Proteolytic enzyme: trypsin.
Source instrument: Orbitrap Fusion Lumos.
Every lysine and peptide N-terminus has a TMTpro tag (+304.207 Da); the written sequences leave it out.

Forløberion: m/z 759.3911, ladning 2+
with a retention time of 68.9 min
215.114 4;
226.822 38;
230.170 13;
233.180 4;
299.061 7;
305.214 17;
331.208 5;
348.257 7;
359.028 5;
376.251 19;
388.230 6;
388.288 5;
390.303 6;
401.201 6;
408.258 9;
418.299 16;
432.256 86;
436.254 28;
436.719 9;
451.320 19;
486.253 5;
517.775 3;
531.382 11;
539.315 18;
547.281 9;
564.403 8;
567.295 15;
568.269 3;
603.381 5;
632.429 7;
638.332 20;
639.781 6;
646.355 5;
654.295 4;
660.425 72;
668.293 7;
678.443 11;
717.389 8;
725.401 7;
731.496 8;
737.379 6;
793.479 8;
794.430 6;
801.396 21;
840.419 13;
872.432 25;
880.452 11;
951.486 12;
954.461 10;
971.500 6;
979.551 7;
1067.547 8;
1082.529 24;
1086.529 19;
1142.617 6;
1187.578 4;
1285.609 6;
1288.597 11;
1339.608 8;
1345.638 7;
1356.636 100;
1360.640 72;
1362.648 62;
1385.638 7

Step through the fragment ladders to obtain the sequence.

Precursor record: m/z 759.3911 | charge 2+ | neutral mass 1516.768 Da.

The y ladder begins at 19.018 (water plus a proton) and is read from the C-terminus:
y? 331.208: +312.190 = possibly R + R
y? 432.256: +101.048 = T
y? 547.281: +115.025 = D
y? 646.355: +99.074 = V
y? 717.389: +71.034 = A
y? 880.452: +163.063 = Y
y? 951.486: +71.034 = A
y? 1082.529: +131.043 = M
Difference between MH+ and the last y ion: 435.25 = M with the terminal +304.21

b series, N-terminal end first, starting from the mass of a proton (1.007):
b1 436.254: +435.247 = M with the terminal +304.21
b2 567.295: +131.041 = M
b3 638.332: +71.037 = A
b4 801.396: +163.064 = Y
b5 872.432: +71.036 = A
b6 971.500: +99.068 = V
b7 1086.529: +115.029 = D
b8 1187.578: +101.049 = T
What is left from the last b ion to MH+ less water: 312.19 = possibly R + R

What the steps support is MMAYAVDT{312.190}; they leave the rest open.

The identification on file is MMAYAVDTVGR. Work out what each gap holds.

The gap of 312.190 is VGR, calculated 312.191.
Whole peptide: calculated 1516.770 Da, measured 1516.768.

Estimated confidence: very strong, 99%
Identified fragments: y3 at 331.21, y4 at 432.26, y5 at 547.28, y6 at 646.36, y7 at 717.39, y8 at 880.45, y9 at 951.49, y10 at 1082.53, b1 at 436.25, b2 at 567.30, b3 at 638.33, b4 at 801.40, b5 at 872.43, b6 at 971.50, b7 at 1086.53, b8 at 1187.58, y2-NH3 at 215.11, a1 at 408.26, tag ion at 305.21